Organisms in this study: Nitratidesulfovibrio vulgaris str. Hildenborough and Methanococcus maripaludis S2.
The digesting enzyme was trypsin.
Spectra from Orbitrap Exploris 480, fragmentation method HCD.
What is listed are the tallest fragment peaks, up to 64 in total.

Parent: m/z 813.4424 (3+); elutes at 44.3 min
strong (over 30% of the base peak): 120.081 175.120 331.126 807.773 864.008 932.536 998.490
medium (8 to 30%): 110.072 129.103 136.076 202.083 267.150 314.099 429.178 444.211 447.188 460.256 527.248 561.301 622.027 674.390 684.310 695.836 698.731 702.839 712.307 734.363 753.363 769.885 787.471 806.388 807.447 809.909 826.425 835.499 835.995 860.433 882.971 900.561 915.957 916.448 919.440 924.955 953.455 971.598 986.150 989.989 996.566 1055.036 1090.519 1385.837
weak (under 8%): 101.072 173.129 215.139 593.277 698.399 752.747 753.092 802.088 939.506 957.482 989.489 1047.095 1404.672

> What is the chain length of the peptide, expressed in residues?
23 residues.

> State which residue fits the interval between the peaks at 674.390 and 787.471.
A residue mass of 113.084, that of leucine or isoleucine (L/I), matches the observed gap of 113.081.

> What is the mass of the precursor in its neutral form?
The neutral mass is 2437.305 Da, from (m/z − 1.00728) × 3.

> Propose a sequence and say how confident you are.
1) (pyro)-QAYTQHGGARPFGLALLITGIDR [very strong]

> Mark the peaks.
[(101.072, "immonium Q"), (110.072, "immonium H"), (120.081, "immonium F"), (136.076, "immonium Y"), (175.120, "y1"), (215.139, "internal-IT"), (429.178, "b4-H2O"), (447.188, "b4"), (460.256, "y4"), (527.248, "b10++"), (561.301, "y5"), (674.390, "y6"), (684.310, "a6"), (698.399, "y20+++"), (698.731, "y20+++ isotope"), (712.307, "b6"), (734.363, "b14++"), (752.747, "y21+++"), (769.885, "b15++"), (787.471, "y7"), (807.447, "precursor-H2O+++"), (807.773, "precursor-NH3+++"), (826.425, "b16++"), (835.499, "y16++"), (835.995, "y16++ isotope"), (864.008, "y17++"), (882.971, "b17++"), (900.561, "y8"), (932.536, "y18++"), (939.506, "b18++"), (971.598, "y9"), (996.566, "y19++"), (1047.095, "y20++"), (1385.837, "y13")]